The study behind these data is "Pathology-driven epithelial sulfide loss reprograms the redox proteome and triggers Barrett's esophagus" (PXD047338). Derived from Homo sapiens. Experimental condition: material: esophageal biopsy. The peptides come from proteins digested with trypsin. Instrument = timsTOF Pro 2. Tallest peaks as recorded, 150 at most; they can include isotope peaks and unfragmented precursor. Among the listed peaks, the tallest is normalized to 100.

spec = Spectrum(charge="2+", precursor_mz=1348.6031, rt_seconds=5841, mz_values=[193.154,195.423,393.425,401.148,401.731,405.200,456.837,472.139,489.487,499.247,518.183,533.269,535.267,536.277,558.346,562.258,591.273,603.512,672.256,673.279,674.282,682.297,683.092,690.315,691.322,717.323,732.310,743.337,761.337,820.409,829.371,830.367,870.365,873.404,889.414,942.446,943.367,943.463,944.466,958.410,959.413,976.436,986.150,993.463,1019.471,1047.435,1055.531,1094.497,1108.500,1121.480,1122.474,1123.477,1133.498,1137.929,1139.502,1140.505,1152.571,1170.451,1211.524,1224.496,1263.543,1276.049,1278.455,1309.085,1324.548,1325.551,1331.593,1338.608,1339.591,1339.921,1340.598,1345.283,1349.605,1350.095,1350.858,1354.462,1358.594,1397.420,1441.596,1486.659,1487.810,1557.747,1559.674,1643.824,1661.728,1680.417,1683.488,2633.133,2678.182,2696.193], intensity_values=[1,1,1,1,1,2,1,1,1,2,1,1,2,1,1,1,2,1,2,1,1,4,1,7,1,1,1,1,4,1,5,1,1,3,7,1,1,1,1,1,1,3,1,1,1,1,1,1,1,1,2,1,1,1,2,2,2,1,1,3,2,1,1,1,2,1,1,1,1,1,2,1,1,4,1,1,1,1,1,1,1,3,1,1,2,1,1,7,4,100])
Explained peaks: prec = 2696.193, b8 = 889.414, b6 = 690.315, y7 = 829.371, b7 = 761.337, y6 = 682.297, b9 = 976.436, y5 = 535.267, b10 = 1139.502, b10 M+1 = 1140.505, b10-NH3 = 1122.474, y22^2 = 1263.543, y9 = 1055.531, y8 = 942.446, b10-NH3 M+1 = 1123.477, b7-H2O = 743.337, y7 M+1 = 830.367, b6-NH3 = 673.279, b6-NH3 M+1 = 674.282, b10-H2O = 1121.480, y13 = 1486.659, b6 M+1 = 691.322, b9-H2O = 958.410, b9-H2O M+1 = 959.413, prec-H2O^2 = 1339.591
Sequence: AVDFQEAQSYADDNSLLFM[+15.9949]ETSAK
Certainty: 90%
Modifications: oxidation on M19
Molecular formula: C116H174N28O44S
Calculated mass: 2695.1959 Da
Protein match: Ras-related protein Rab-5A (RAB5A, P20339)
Taxon: Homo sapiens
Neutral mass: 2695.192 Da
Order not fixed by the main ion series: A1-V2, D3-E6, D12-S15, E20-K24